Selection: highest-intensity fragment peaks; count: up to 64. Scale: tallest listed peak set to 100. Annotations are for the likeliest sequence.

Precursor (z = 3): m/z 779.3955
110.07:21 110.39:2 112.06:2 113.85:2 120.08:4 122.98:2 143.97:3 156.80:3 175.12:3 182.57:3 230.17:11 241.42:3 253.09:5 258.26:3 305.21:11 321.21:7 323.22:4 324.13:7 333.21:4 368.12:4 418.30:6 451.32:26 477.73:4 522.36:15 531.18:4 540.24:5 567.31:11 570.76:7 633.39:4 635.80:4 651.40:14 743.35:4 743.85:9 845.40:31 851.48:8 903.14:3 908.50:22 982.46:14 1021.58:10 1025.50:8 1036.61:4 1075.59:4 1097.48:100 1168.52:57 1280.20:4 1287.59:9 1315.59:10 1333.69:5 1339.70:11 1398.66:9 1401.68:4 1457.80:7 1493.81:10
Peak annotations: 110.07: H immonium, 120.08: F immonium, 253.09: internal DH, 305.21: tag ion, 324.13: internal HDA, 368.12: internal DHD, 451.32: y1, 522.36: y2, 531.18: internal DYDH, 540.24: b6-H2O++, 567.31: b2, 633.39: y3-H2O, 651.40: y3, 743.35: b10++, 845.40: b4, 851.48: y5, 908.50: y6, 982.46: b5, 1021.58: y7, 1097.48: b6, 1168.52: b7, 1287.59: a8, 1315.59: b8
Leading candidate: [TMTpro]-FDYDHDAFLGAEEAK[TMTpro], 0.99
Modified residues: a TMTpro tag on the N-terminus and a TMTpro tag on K15
Monoisotopic mass: 2335.1618 Da
Mass error: +1.2 ppm
Share of listed intensity explained: 72%
Bonds covered: 11 of 14
From protein: Calumenin (Calu, O35887)
Protein positions: 45-59
Specificity: one end was not made by the enzyme
Residues whose order the peaks leave open: F1-D2, Y3-D4, A11-E12

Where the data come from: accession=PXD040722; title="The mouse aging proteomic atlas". The specimen is from Mus musculus. The protein sample was treated with trypsin for digestion. Data acquired on Orbitrap Fusion Lumos.